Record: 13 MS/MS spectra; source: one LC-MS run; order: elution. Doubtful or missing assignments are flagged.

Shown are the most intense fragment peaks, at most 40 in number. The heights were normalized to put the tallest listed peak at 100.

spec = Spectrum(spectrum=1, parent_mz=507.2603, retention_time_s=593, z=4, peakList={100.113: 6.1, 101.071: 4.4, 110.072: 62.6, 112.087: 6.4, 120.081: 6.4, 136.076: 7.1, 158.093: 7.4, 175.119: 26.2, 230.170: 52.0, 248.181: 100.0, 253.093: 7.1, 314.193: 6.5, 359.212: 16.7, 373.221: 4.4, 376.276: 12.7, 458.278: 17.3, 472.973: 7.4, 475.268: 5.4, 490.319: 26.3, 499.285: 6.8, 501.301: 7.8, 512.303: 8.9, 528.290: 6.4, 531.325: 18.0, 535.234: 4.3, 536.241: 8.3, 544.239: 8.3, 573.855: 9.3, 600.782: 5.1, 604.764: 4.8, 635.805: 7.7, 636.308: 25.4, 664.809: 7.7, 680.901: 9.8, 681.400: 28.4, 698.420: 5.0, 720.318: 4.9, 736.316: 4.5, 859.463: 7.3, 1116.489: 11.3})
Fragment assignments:
ion	m/z
y1+	376.276
y2+	490.319
y3++	314.193
y4+	698.420
b4+	720.318
b7++	544.239
b8++	600.782
b9++	664.809
b7-H2O++	535.234
imm Q	101.071
imm H	110.072
intact tag	230.170
Best match: [TMT6plex]-QDSC[Carbamidomethyl]VH[Oxidation]DLQAHNK[TMT6plex] (confidence 0.65)
Observed mass: 2025.012 Da

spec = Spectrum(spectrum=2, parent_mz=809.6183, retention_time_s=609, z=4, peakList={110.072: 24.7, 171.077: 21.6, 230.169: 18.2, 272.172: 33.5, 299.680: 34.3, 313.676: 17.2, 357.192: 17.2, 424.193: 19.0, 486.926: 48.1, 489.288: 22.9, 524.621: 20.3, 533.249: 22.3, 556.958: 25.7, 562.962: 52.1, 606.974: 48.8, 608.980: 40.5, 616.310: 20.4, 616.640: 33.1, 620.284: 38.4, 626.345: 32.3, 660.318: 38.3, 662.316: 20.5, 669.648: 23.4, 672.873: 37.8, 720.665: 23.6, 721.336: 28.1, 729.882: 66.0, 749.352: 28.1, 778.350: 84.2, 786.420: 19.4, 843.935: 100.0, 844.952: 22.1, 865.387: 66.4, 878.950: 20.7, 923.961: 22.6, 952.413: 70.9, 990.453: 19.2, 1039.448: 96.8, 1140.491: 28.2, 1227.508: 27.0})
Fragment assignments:
ion	m/z
y2+	272.172
y4+	533.249
y5+	620.284
y6+	721.336
y7+	778.350
y8+	865.387
y9+	952.413
y10+	1039.448
y11+	1140.491
y12+	1227.508
b3+	489.288
b4+	626.345
b4++	313.676
b5++	357.192
b10++	729.882
b10+++	486.926
b11++	786.420
b11+++	524.621
b12++	843.935
b12+++	562.962
b13++	923.961
b13+++	616.310
b14+++	669.648
y8-H2O++	424.193
imm H	110.072
intact tag	230.169
b13+++ isotope	616.640
Best match: [TMT6plex]-TGTHSASK[TMT6plex]DDLDC[Carbamidomethyl]C[Carbamidomethyl]STSSSGTSC[Carbamidomethyl]TPR at M+2 (confidence 0.99)
Elemental formula: C120[13C]8H211N37[15N]2O52S3; Monoisotopic mass: 3232.4437 Da; Observed mass: 3234.444 Da (M+2 peak)

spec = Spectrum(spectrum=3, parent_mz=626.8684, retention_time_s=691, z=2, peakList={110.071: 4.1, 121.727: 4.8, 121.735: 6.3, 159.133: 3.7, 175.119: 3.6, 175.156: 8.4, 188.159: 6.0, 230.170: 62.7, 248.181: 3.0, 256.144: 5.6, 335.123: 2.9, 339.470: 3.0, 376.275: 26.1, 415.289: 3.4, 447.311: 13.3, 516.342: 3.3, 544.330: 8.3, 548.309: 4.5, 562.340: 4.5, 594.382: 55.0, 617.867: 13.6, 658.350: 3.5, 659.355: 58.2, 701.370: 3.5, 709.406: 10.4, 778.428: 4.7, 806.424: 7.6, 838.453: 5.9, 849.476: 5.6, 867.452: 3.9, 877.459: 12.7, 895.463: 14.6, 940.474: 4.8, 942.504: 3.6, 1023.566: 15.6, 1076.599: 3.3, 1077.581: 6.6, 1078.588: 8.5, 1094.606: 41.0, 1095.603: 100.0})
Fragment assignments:
ion	m/z
y1+	376.275
y2+	447.311
y3+	594.382
y4+	709.406
y5+	838.453
y6+	895.463
b2+	415.289
b3+	544.330
b4+	659.355
b5+	806.424
b6+	877.459
a3+	516.342
a5+	778.428
precursor-H2O++	617.867
intact tag	230.170
Best match: [TMT6plex]-KGEDFAK[TMT6plex] (confidence 0.55) / K[TMT6plex]GEDFAK[TMT6plex] (confidence 0.40)
These differ only in where the modification sits.
Observed mass: 1251.722 Da

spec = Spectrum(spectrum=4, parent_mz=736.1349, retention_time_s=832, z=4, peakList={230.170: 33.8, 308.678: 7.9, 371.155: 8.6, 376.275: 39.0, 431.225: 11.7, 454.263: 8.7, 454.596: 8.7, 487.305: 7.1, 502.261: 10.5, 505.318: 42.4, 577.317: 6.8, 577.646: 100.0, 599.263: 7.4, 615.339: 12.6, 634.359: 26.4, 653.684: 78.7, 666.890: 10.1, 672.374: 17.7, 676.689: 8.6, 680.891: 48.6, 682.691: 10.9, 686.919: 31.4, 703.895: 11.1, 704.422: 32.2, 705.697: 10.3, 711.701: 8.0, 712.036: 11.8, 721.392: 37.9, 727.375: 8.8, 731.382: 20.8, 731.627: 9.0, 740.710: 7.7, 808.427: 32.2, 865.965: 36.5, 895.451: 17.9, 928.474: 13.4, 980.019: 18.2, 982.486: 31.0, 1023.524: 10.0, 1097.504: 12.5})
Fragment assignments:
ion	m/z
y1+	376.275
y2+	505.318
y3+	634.359
y4+	721.392
y5+	808.427
y6+	895.451
y7+	982.486
y8+	1097.504
b5++	431.225
b7++	502.261
b8++	680.891
b8+++	454.263
b12++	865.965
b12+++	577.646
b13+++	615.339
b14++	980.019
b14+++	653.684
b15+++	682.691
b16+++	711.701
b17+++	740.710
y2-H2O+	487.305
y3-H2O++	308.678
b8-NH3++	672.374
precursor-H2O++++	731.382
precursor-NH3++++	731.627
internal-PGTD	371.155
internal-PGTDLN[Deamidated]	599.263
intact tag	230.170
b8+++ isotope	454.596
b16+++ isotope	712.036
Best match: [TMT6plex]-RSEVC[Carbamidomethyl]AAK[TMT6plex]PGTDLN[Deamidated]SSSSEEK[TMT6plex] at M+1 (confidence 0.90)
Elemental formula: C113[13C]12H209N30[15N]3O45S; Monoisotopic mass: 2939.5115 Da; Observed mass: 2940.510 Da (M+1 peak)

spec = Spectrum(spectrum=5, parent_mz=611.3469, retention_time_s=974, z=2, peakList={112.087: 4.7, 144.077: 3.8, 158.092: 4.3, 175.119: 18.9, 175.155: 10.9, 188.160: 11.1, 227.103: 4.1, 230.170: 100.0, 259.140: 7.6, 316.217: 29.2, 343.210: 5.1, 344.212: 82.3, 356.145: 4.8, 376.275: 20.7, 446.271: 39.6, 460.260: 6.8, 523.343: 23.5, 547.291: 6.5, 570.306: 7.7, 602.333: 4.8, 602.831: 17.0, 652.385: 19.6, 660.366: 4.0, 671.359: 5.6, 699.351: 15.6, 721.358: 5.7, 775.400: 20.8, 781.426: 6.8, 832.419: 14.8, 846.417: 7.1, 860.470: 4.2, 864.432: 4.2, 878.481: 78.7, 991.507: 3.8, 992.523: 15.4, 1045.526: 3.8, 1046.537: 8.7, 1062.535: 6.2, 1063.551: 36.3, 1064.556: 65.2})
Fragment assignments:
ion	m/z
y1+	175.119
y4+	446.271
b2+	460.260
b3+	547.291
b4+	660.366
b5+	775.400
b6+	832.419
y1-NH3+	158.092
y2-NH3+	259.140
imm R-NH3	112.087
intact tag	230.170
Best match: [TMT6plex]-TESIDGLTR at M+1 (confidence 0.90)
Elemental formula: C48[13C]4H90N13[15N]O19; Monoisotopic mass: 1219.6611 Da; Observed mass: 1220.679 Da (M+1 peak)

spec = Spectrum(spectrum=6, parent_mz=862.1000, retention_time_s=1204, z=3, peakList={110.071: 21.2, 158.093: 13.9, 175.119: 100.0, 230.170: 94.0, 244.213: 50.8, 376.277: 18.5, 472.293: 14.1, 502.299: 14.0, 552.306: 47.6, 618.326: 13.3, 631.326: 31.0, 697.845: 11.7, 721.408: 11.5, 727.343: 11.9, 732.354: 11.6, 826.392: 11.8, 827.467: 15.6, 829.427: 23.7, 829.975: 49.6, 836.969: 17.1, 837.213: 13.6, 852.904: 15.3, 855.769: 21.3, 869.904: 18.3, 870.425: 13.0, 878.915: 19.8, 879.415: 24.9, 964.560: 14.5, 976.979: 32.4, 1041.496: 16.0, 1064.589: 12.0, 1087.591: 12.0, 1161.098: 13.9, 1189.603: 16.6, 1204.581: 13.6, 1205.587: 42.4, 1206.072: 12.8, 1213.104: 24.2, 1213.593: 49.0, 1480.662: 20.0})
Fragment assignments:
ion	m/z
y1+	175.119
y4+	502.299
y7+	827.467
y11+	1189.603
y13+	1480.662
b4+	631.326
b6++	552.306
b8++	697.845
b12++	878.915
b14++	976.979
b15++	1041.496
y1-NH3+	158.093
b9-H2O++	732.354
b11-H2O++	826.392
b12-H2O++	869.904
precursor-H2O+++	855.769
intact tag	230.170
b12++ isotope	879.415
Best match: [TMT6plex]-GTQDK[TMT6plex]DC[Carbamidomethyl]MSSTSPVEVLDR at M+1 (confidence 0.90)
Elemental formula: C100[13C]8H181N27[15N]2O39S2; Monoisotopic mass: 2582.2722 Da; Observed mass: 2583.278 Da (M+1 peak)

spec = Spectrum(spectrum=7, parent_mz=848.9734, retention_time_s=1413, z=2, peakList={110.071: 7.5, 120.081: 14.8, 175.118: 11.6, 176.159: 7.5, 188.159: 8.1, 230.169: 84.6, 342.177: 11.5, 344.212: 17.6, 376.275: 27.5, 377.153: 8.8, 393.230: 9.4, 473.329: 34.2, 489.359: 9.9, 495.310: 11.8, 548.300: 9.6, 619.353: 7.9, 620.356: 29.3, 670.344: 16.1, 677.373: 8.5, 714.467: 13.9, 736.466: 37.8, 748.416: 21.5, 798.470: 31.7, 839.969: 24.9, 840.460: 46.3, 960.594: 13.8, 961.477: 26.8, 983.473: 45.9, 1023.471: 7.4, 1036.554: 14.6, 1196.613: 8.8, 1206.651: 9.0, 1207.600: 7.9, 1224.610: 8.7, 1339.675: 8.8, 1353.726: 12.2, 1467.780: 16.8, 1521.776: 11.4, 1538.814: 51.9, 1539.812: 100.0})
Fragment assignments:
ion	m/z
y1+	376.275
y2+	473.329
y4+	714.467
y7+	1036.554
y9+	1206.651
y10+	1353.726
y10++	677.373
b1+	344.212
b3+	548.300
b7+	983.473
b9+	1224.610
b9-NH3+	1207.600
a9+	1196.613
precursor-H2O++	839.969
precursor-NH3++	840.460
imm F	120.081
intact tag	230.169
Best match: [TMT6plex]-NFGIGQDIQPK[TMT6plex] and a sodium ion in place of a proton (+21.982 Da), position not fixed by the fragments (confidence 0.90)
Observed mass: 1695.932 Da

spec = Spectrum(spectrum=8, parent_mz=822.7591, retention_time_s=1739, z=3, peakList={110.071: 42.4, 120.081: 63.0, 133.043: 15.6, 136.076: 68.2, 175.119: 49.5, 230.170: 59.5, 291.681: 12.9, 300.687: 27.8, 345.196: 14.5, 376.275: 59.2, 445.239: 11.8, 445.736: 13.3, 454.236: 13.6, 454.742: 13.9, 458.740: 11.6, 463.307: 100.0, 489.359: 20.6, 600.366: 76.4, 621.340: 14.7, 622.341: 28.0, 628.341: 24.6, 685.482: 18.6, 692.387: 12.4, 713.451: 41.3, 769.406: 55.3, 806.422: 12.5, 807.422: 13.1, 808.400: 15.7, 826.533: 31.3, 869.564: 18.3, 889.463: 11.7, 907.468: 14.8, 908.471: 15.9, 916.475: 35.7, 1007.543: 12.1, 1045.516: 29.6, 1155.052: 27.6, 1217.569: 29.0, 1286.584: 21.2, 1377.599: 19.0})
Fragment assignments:
ion	m/z
y1+	376.275
y2+	463.307
y3+	600.366
y3++	300.687
y4+	713.451
y5+	826.533
b4+	622.341
b5+	769.406
b6+	916.475
b7+	1045.516
b9+	1217.569
b10+	1377.599
y3-H2O++	291.681
imm H	110.071
imm F	120.081
imm C(cam)	133.043
imm Y	136.076
intact tag	230.170
Best match: [TMT6plex]-AYGTFFEGDC[Carbamidomethyl]YVILHSK[TMT6plex] at M+1 (confidence 0.99)
Elemental formula: C109[13C]8H171N23[15N]2O31S; Monoisotopic mass: 2464.2503 Da; Observed mass: 2465.255 Da (M+1 peak)

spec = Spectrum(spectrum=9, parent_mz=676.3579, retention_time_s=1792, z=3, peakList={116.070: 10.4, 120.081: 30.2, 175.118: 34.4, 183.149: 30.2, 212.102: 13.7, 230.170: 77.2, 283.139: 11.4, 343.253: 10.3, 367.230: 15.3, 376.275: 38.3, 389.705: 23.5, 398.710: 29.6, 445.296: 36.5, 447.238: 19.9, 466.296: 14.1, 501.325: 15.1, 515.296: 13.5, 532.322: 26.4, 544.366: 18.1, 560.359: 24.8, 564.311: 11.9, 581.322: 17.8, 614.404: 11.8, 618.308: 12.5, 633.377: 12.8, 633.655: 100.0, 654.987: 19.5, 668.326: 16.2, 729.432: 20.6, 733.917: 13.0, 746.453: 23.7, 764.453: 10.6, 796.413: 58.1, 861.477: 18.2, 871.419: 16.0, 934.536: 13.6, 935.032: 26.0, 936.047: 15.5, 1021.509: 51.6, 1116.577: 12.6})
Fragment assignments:
ion	m/z
y1+	175.118
y4+	532.322
y6+	746.453
y7+	861.477
y8+	1021.509
b1+	367.230
b2+	466.296
b3+	581.322
b5+	796.413
b5++	398.710
b6++	447.238
y4-NH3+	515.296
y6-NH3+	729.432
y9-H2O+	1116.577
b5-H2O++	389.705
internal-NP	212.102
imm F	120.081
intact tag	230.170
Best match: [TMT6plex]-HVN[Deamidated]TNPLC[Carbamidomethyl]DLTPIFR (confidence 0.95) / [TMT6plex]-HVNTN[Deamidated]PLC[Carbamidomethyl]DLTPIFR (confidence 0.05)
These differ only in where the modification sits.
Elemental formula: C87[13C]4H144N23[15N]O26S; Monoisotopic mass: 2026.0509 Da; Observed mass: 2026.052 Da

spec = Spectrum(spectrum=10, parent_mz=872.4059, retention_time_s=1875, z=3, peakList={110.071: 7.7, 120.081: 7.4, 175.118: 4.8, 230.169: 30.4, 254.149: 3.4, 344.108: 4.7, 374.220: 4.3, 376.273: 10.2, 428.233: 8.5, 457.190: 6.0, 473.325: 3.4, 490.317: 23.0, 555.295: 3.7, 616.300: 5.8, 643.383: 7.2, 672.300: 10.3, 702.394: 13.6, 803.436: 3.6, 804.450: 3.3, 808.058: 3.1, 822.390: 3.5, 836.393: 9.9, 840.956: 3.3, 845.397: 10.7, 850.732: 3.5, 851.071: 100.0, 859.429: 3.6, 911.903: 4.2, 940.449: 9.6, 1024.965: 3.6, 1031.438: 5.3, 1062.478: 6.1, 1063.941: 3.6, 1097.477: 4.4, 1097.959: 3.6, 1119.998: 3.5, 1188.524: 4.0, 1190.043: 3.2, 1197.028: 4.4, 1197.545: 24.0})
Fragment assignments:
ion	m/z
y1+	376.273
y2+	490.317
y4+	702.394
y5+	803.436
y14++	940.449
y16++	1062.478
y17++	1119.998
y9-NH3++	672.300
b2-CH4SO+	428.233
precursor-CH4SO+++	851.071
imm F	120.081
intact tag	230.169
Best match: [TMT6plex]-M[Oxidation]DEDFTGLTEMFQTPDNK[TMT6plex] with a sodium ion in place of a proton (+21.982 Da) (unlocalised) (confidence 0.35) / [TMT6plex]-MDEDFTGLTEM[Oxidation]FQTPDNK[TMT6plex] with a sodium ion in place of a proton (+21.982 Da) (unlocalised) (confidence 0.05)
These differ only in where the modification sits.
Observed mass: 2614.196 Da

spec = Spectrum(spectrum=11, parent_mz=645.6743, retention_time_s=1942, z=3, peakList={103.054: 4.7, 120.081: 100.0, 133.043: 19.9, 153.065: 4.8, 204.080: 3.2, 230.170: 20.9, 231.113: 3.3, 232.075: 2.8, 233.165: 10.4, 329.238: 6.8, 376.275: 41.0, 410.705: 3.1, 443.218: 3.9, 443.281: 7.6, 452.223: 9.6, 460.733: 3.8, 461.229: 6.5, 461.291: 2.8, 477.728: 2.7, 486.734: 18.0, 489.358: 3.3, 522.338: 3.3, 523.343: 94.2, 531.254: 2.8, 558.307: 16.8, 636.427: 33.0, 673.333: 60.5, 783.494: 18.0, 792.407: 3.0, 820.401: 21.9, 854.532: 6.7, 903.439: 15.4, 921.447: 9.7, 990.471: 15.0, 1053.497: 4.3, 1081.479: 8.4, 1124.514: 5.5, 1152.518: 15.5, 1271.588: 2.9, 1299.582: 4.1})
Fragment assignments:
ion	m/z
y1+	376.275
y2+	523.343
y3+	636.427
y4+	783.494
y5+	854.532
b1+	329.238
b2+	443.281
b3+	558.307
b4+	673.333
b5+	820.401
b6+	921.447
b7+	1081.479
b8+	1152.518
b9+	1299.582
b6-H2O+	903.439
a5+	792.407
a8+	1124.514
a9+	1271.588
internal-C[Carbamidomethyl]A-CO	204.080
internal-C[Carbamidomethyl]A	232.075
imm F	120.081
imm C(cam)	133.043
intact tag	230.170
Best match: [TMT6plex]-VNN[Deamidated]DFTC[Carbamidomethyl]AFIFK[TMT6plex] (confidence 0.98)
Elemental formula: C84[13C]8H137N17[15N]2O24S; Monoisotopic mass: 1934.0014 Da; Observed mass: 1934.001 Da

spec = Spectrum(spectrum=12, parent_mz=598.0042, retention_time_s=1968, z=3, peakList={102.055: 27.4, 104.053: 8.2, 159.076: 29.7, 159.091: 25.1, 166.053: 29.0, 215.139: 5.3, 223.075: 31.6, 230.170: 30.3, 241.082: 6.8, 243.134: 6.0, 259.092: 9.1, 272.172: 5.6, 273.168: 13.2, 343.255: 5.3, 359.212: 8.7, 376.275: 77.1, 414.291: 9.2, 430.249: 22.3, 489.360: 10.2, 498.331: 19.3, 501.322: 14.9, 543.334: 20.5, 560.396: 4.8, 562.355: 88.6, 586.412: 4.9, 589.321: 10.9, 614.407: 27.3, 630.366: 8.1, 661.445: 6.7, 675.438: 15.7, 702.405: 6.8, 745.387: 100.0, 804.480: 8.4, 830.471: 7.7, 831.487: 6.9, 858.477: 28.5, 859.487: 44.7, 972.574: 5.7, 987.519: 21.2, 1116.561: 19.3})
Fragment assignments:
ion	m/z
y1+	376.275
y2+	562.355
y3+	675.438
y4+	804.480
b1+	359.212
b2+	430.249
b3+	543.334
b4+	630.366
b5+	745.387
b6+	858.477
b7+	987.519
b8+	1116.561
y2-NH3++	273.168
internal-LE-CO	215.139
internal-EE-H2O	241.082
internal-LE	243.134
internal-EE	259.092
imm E	102.055
imm W	159.091
intact tag	230.170
b6+ isotope	859.487
Best match: [TMT6plex]-EAISDLEELWK[TMT6plex] at M+1 (confidence 0.99)
Elemental formula: C76[13C]8H133N15[15N]2O25; Monoisotopic mass: 1789.9868 Da; Observed mass: 1790.991 Da (M+1 peak)

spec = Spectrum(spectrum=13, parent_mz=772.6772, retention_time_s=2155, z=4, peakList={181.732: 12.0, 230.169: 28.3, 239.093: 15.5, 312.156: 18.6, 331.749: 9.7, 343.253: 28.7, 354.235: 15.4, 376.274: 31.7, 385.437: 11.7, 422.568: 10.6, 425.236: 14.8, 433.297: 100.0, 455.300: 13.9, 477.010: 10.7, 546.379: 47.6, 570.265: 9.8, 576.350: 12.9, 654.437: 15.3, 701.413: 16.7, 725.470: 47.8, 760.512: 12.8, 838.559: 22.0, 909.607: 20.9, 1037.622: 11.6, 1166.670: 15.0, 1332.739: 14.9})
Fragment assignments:
ion	m/z
y1+	376.274
y2+	433.297
y3+	546.379
y5+	760.512
y10+	1332.739
b1+	343.253
b4+	654.437
b5+	725.470
b6+	838.559
intact tag	230.169
Best match: [TMT6plex]-LPLTALAQNMQEGSAQLSDETLLGK[TMT6plex] at M+1 (confidence 0.90)
Elemental formula: C128[13C]8H230N32[15N]2O44S; Monoisotopic mass: 3085.6735 Da; Observed mass: 3086.680 Da (M+1 peak)

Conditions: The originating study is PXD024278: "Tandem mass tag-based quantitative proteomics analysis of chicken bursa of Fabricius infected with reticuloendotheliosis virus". Sample species: Gallus gallus. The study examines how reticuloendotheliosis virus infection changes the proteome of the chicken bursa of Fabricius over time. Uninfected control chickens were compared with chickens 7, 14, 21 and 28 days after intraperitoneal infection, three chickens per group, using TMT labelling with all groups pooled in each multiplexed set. Experimental condition: strain: specific-pathogen-free chicken; material: bursa of Fabricius; fraction: 5. The digesting enzyme was trypsin. Fragmentation: HCD; instrument: Q Exactive Plus.